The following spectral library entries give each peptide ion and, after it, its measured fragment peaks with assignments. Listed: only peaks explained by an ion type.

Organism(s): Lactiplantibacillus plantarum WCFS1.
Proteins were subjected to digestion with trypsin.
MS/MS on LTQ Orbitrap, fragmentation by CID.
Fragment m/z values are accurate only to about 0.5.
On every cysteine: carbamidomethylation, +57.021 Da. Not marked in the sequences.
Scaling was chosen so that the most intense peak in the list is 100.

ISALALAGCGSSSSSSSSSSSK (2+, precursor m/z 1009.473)
mz=408.12 relInt=5 annotation=y4
mz=456.19 relInt=6 annotation=b5
mz=495.28 relInt=7 annotation=y5
mz=509.24 relInt=9 annotation=y11^2
mz=569.23 relInt=5 annotation=b6
mz=582.33 relInt=8 annotation=y6
mz=612.31 relInt=2 annotation=a7
mz=622.45 relInt=5 annotation=b7-18
mz=640.36 relInt=10 annotation=b7
mz=641.37 relInt=2 annotation=b7 13C
mz=669.34 relInt=13 annotation=a8 or y7
mz=679.24 relInt=2 annotation=b8-18
mz=697.37 relInt=3 annotation=b8
mz=756.26 relInt=16 annotation=y8
mz=757.35 relInt=2 annotation=y8 13C
mz=839.28 relInt=3 annotation=b9-18
mz=843.38 relInt=17 annotation=y9
mz=844.39 relInt=3 annotation=y9 13C
mz=909.52 relInt=3 annotation=y20^2
mz=930.30 relInt=22 annotation=y10
mz=931.46 relInt=7 annotation=y10 13C
mz=983.41 relInt=12 annotation=b11-18
mz=1070.50 relInt=7 annotation=b12-18
mz=1071.44 relInt=2 annotation=b12-18 13C
mz=1088.48 relInt=6 annotation=b12
mz=1104.36 relInt=16 annotation=y12
mz=1105.39 relInt=3 annotation=y12 13C
mz=1161.42 relInt=29 annotation=y13
mz=1162.48 relInt=11 annotation=y13 13C
mz=1304.50 relInt=3 annotation=y14-17
mz=1321.38 relInt=22 annotation=y14
mz=1322.46 relInt=6 annotation=y14 13C
mz=1331.47 relInt=5 annotation=b15-18
mz=1349.54 relInt=5 annotation=b15
mz=1360.45 relInt=6 annotation=y15-18
mz=1378.38 relInt=100 annotation=y15
mz=1379.48 relInt=30 annotation=y15 13C
mz=1436.57 relInt=3 annotation=b16
mz=1449.52 relInt=49 annotation=y16
mz=1450.55 relInt=14 annotation=y16 13C
mz=1523.51 relInt=2 annotation=b17
mz=1562.46 relInt=18 annotation=y17
mz=1563.59 relInt=7 annotation=y17 13C
mz=1610.61 relInt=4 annotation=b18
mz=1633.58 relInt=8 annotation=y18
mz=1634.59 relInt=5 annotation=y18 13C
Conf.: firm